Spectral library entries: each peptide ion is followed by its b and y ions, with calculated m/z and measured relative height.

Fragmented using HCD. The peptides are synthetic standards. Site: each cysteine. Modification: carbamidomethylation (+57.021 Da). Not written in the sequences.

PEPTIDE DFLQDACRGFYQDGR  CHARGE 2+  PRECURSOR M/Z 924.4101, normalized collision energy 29
175.119: 6 (y1)
232.140: 100 (y2)
263.103: 13 (b2)
347.167: 4 (y3)
376.187: 4 (b3)
475.226: 3 (y4)
504.245: 1 (b4)
615.278: 52 (y10^2+)
619.272: 1 (b5)
638.289: 4 (y5)
672.791: 3 (y11^2+)
736.820: 1 (y12^2+)
785.358: 3 (y6)
793.362: 2 (y13^2+)
842.379: 11 (y7)
866.897: 56 (y14^2+)
1006.441: 4 (b8)
1210.531: 3 (b10)
1373.594: 2 (b11)
1501.653: 4 (b12)
1616.680: 30 (b13)
1673.701: 1 (b14)

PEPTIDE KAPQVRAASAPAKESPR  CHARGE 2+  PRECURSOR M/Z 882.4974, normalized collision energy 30
175.119: 15 (y1)
272.172: 23 (y2)
359.204: 100 (y3)
488.246: 8 (y4)
670.376: 8 (y13^2+)
680.420: 18 (b6)
703.399: 15 (b14^2+)
746.915: 18 (b15^2+)
782.931: 46 (y15^2+)
784.431: 21 (y7)
818.450: 21 (y16^2+)
855.468: 8 (y8)
942.500: 10 (y9)
980.564: 15 (b10)
1013.537: 13 (y10)
1084.575: 33 (y11)
1148.653: 8 (b12)
1240.676: 8 (y12)
1276.748: 8 (b13)
1405.791: 49 (b14)
1492.823: 8 (b15)

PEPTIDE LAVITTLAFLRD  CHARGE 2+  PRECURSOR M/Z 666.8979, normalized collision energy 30
185.128: 72 (b2)
284.197: 84 (b3)
290.146: 9 (y2)
397.281: 8 (b4)
403.230: 9 (y3)
498.329: 5 (b5)
550.298: 24 (y4)
599.376: 3 (b6)
621.336: 47 (y5)
734.420: 28 (y6)
835.467: 44 (y7)
936.515: 100 (y8)
1049.599: 50 (y9)
1148.667: 17 (y10)
1219.704: 5 (y11)

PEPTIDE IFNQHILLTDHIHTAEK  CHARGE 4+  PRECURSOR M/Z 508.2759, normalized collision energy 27
147.113: 9 (y1)
261.160: 9 (b2)
276.155: 1 (y2)
293.153: 2 (y5^2+)
349.695: 1 (y6^2+)
377.206: 1 (b6^2+)
418.225: 10 (y7^2+)
444.907: 1 (b11^3+)
448.240: 6 (y4)
475.738: 2 (y8^2+)
503.261: 1 (b4)
509.947: 5 (y13^3+)
526.262: 5 (y9^2+)
582.804: 10 (y10^2+)
585.299: 28 (y5)
585.649: 6 (b15^3+)
590.648: 49 (y15^3+)
639.346: 20 (y11^2+)
639.671: 100 (y16^3+)
666.857: 2 (b11^2+)
695.888: 10 (y12^2+)
698.383: 6 (y6)
753.404: 4 (b6)
764.418: 19 (y13^2+)
828.447: 2 (y14^2+)
866.488: 2 (b7)
950.469: 1 (y8)
1051.517: 1 (y9)

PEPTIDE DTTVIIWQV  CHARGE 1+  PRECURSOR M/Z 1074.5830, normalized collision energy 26
246.145: 19 (y2)
318.130: 10 (b3)
417.198: 61 (b4)
432.224: 22 (y3)
530.282: 100 (b5)
545.308: 14 (y4)
643.366: 44 (b6)
829.445: 27 (b7)

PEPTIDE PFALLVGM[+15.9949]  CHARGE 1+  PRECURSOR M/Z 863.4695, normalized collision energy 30
223.075: 20 (y2)
245.128: 19 (b2)
316.166: 81 (b3)
322.143: 6 (y3)
429.250: 100 (b4)
435.227: 9 (y4)
542.334: 78 (b5)
641.402: 19 (b6)

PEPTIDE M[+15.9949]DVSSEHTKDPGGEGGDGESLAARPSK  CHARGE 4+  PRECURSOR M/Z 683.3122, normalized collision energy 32
147.113: 6 (y1)
234.145: 3 (y2)
263.070: 42 (b2)
315.190: 9 (y6^2+)
331.198: 13 (y3)
362.138: 36 (b3)
371.732: 9 (y7^2+)
415.248: 21 (y8^2+)
449.170: 4 (b4)
479.769: 2 (y9^2+)
487.299: 8 (y4)
508.280: 12 (y10^2+)
516.227: 2 (b9^2+)
528.925: 23 (y17^3+)
558.336: 42 (y5)
565.794: 3 (y11^2+)
567.268: 3 (y18^3+)
573.740: 10 (b10^2+)
591.572: 2 (b18^3+)
622.815: 17 (y13^2+)
629.373: 100 (y6)
634.587: 3 (b19^3+)
679.288: 10 (b13^2+)
689.335: 4 (y21^3+)
715.847: 9 (y15^2+)
732.349: 4 (y22^3+)
742.457: 29 (y7)
743.809: 4 (b14^2+)
744.358: 16 (y16^2+)
761.360: 8 (y23^3+)
772.320: 3 (b15^2+)
790.370: 42 (y24^3+)
792.884: 63 (y17^2+)
800.684: 2 (b24^3+)
800.831: 3 (b16^2+)
802.304: 4 (b7)
823.393: 18 (y25^3+)
829.489: 41 (y8)
850.398: 10 (y18^2+)
858.344: 6 (b17^2+)
861.735: 9 (y26^3+)
886.855: 6 (b18^2+)
914.445: 5 (y19^2+)
951.376: 11 (b19^2+)
958.532: 5 (y9)
964.969: 4 (y20^2+)
994.892: 8 (b20^2+)
1015.553: 9 (y10)
1130.580: 3 (y11)
1146.473: 8 (b10)
1187.601: 2 (y12)
1244.623: 7 (y13)